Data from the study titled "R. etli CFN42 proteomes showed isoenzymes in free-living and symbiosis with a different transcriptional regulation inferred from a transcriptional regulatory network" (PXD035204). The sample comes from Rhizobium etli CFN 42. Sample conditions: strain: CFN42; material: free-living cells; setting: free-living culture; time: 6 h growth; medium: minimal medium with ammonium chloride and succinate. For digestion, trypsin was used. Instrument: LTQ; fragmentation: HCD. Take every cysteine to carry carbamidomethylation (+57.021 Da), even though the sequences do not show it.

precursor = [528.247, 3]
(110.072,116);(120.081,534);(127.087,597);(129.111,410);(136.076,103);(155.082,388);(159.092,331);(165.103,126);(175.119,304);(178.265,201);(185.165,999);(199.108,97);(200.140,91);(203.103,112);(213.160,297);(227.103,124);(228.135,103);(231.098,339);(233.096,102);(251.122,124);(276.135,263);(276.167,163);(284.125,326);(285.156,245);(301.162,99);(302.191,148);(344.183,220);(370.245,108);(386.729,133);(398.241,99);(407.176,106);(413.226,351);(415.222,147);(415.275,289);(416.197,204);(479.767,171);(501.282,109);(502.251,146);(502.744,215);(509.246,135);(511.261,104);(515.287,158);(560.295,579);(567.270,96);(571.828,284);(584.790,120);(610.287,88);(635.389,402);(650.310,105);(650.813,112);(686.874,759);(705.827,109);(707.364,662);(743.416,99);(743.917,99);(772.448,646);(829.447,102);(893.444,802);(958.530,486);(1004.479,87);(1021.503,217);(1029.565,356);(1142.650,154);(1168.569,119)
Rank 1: GPEMFQWFFHTR (confident)
Modified residues: none | Elemental formula: C76H99N19O17S | Calculated mass: 1581.7187 Da | Intensity explained: 44% | Source protein: Probable dihydrofolate reductase protein (RHE_CH02579, Q2K733) | Organism: Rhizobium etli
Matched peaks:
mz,ion
893.444,y6
707.364,y5
127.087,a2
560.295,y4
120.081,imm. F
155.082,b2
413.226,y3
159.092,imm. W
284.125,b3
175.119,y1
276.135,int(FQ)
1021.503,y7
502.744,y7-NH3++
276.167,y2
502.251,y7-H2O++
227.103,int(PE)
584.790,y8++
1168.569,y8
110.072,imm. H
650.813,y9++ 13C
705.827,y10-H2O++
407.176,int(MFQ)
650.310,y9++
199.108,int(PE-CO)
1004.479,y7-NH3
Probably co-isolated: VITELAWHSLFIR (3+), giving b2 213.160, y5 635.389, y6 772.448, y7 958.530, y8 1029.565, y9 1142.650